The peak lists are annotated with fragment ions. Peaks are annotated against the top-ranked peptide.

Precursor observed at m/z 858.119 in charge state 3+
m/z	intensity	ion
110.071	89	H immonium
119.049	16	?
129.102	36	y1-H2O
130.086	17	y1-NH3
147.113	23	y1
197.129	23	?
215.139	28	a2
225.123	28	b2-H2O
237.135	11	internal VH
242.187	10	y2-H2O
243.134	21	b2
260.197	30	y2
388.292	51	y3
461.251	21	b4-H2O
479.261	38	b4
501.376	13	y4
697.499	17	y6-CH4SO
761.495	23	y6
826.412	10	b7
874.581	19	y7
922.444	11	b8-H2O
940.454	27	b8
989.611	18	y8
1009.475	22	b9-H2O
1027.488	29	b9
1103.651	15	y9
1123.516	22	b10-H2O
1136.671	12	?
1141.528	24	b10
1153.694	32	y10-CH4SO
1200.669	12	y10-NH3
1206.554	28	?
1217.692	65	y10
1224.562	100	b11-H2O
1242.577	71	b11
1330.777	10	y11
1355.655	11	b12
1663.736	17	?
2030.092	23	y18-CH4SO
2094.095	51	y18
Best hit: [Acetyl]-SIVHPSYNSNTLNNDIM[Oxidation]LIKLK, 90%
Modifications: acetylation on the N-terminus and oxidation on M17 | Formula: C113H186N30O36S | Calculated mass: 2571.3367 Da | Cleavages seen: 16 of 21 | From protein: Serine protease 1 (PRSS1, P00760) | Protein's organism: Bos taurus | Observed mass: 2571.335 Da | Stretches of unproven order: S1-I2, V3-H4, P5-Y7, M17-L18

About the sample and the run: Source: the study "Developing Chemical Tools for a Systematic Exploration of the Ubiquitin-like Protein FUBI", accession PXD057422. Source organism: Homo sapiens. Experimental condition: strain: HEK293T; material: cell lysate pulldown; extract: neutravidin affinity pulldown. The protease here was trypsin. Spectra were acquired on Orbitrap Exploris 480. Fragments with a clear isotope pattern were recalculated as singly charged ions.